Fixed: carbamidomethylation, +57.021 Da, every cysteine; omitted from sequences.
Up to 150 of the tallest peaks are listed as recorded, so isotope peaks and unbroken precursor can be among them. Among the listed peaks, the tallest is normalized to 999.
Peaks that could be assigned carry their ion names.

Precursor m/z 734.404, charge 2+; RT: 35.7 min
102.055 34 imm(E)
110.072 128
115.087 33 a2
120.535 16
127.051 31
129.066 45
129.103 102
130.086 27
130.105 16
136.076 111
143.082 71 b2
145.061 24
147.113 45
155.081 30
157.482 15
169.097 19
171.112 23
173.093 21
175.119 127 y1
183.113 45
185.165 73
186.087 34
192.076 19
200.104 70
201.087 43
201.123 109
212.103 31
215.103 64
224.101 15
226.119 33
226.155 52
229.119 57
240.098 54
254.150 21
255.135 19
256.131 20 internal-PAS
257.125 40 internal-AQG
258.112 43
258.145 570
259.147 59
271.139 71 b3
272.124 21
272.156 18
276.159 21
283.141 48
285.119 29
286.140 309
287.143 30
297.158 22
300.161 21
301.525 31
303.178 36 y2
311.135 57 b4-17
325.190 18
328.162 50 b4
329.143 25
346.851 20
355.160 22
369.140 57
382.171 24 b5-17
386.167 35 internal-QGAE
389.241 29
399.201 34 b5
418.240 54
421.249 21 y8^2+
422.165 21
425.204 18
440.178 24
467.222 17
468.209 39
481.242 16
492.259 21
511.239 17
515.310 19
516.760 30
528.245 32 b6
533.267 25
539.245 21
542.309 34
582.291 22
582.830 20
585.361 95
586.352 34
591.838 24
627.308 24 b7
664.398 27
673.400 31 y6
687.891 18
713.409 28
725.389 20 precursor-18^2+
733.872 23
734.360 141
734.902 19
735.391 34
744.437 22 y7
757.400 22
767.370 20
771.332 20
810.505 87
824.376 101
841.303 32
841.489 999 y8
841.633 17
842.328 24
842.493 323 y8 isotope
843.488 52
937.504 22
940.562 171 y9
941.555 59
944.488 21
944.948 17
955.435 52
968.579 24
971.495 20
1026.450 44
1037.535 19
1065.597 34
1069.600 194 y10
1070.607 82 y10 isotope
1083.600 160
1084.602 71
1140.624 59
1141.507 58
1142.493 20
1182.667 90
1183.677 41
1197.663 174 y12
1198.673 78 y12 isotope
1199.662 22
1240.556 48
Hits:
* AAQGAEVPASALVQR (confidence 0.99)
Modifications: none
Calculated mass: 1466.7841 Da

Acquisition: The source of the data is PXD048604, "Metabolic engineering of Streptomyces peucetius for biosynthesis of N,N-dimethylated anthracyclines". Species: Streptomyces peucetius subsp. caesius. Digestion: trypsin. Fragmentation was carried out by HCD, with Q Exactive HF as the instrument.